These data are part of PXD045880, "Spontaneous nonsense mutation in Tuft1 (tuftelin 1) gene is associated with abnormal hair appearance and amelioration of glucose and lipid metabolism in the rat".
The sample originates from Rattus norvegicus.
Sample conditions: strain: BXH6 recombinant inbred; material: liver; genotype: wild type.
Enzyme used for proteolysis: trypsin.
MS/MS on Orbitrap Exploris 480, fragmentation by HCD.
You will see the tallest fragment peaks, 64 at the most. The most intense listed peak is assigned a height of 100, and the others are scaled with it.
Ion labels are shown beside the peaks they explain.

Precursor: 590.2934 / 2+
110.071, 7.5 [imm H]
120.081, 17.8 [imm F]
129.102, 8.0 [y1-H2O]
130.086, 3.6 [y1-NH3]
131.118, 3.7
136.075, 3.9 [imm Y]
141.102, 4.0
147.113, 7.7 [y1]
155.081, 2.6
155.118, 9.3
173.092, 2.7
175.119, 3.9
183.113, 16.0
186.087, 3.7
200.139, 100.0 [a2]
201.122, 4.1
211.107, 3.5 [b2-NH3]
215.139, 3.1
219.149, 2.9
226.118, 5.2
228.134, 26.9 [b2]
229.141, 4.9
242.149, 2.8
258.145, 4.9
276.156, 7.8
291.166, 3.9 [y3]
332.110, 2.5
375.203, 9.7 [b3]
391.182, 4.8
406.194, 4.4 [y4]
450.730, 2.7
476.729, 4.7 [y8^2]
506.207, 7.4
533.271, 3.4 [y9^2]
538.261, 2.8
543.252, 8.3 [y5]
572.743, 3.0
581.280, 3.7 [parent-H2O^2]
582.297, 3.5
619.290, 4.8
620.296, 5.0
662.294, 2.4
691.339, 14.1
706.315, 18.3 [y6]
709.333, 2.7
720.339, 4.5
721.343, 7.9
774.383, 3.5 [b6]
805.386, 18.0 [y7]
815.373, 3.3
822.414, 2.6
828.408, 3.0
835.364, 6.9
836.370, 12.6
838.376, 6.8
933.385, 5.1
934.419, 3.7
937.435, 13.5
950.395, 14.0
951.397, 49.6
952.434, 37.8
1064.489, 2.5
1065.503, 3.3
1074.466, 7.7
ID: NLFVYHDSGK
Confidence: confident
Other contenders: none
Modified residues: none | Formula: C54H78N14O16 | Bond coverage: 8 of 9 | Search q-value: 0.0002 | Protein: Arf-GAP with dual PH domain-containing protein 2 (Adap2, Q9JK15) | Organism: Rattus norvegicus | Order taken from the database: S8-G9
Likely co-fragmented peptide: NLDDTIDDEK (2+), giving y2 at 276.156, y3 at 391.182, y4 at 506.207, y5 at 619.290, y6 at 720.339, y7 at 835.364, y8 at 950.395